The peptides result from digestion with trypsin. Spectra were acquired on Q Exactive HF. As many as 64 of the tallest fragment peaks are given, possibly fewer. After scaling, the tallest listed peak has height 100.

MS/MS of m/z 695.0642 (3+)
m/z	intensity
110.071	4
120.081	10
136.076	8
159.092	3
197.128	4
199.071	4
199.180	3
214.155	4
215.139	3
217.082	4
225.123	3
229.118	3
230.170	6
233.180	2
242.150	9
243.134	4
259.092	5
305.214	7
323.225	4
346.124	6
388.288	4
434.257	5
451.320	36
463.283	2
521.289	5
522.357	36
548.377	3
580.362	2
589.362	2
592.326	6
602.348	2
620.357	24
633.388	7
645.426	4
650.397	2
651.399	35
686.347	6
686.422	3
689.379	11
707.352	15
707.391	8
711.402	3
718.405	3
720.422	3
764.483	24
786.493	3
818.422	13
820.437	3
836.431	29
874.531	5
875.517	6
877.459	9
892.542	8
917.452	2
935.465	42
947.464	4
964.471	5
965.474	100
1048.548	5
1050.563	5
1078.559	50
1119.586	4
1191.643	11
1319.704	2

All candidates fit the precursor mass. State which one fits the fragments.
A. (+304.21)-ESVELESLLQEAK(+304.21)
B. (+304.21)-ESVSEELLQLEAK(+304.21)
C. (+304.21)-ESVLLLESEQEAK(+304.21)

B, sequence (+304.21)-ESVSEELLQLEAK(+304.21). Matching the b and y ions to the spectrum gives 9 for A, 14 for B and 6 for C.

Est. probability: 99%
Matched peaks:
  199.071 internal-SE-H2O
  214.155 internal-LQ-CO
  215.139 internal-EL-CO
  217.082 internal-SE
  225.123 internal-EL-H2O
  242.150 internal-LQ
  243.134 internal-EL
  259.092 internal-EE
  305.214 intact tag
  346.124 internal-SEE
  434.257 b1
  451.320 y1
  521.289 b2
  522.357 y2
  602.348 b3-H2O
  620.357 b3
  633.388 y3-H2O
  651.399 y3
  707.391 b4
  764.483 y4
  818.422 b5-H2O
  836.431 b5
  874.531 y5-H2O
  875.517 y5-NH3
  892.542 y5
  947.464 b6-H2O
  965.474 b6
  1050.563 a7
  1078.559 b7
  1191.643 b8
  1319.704 b9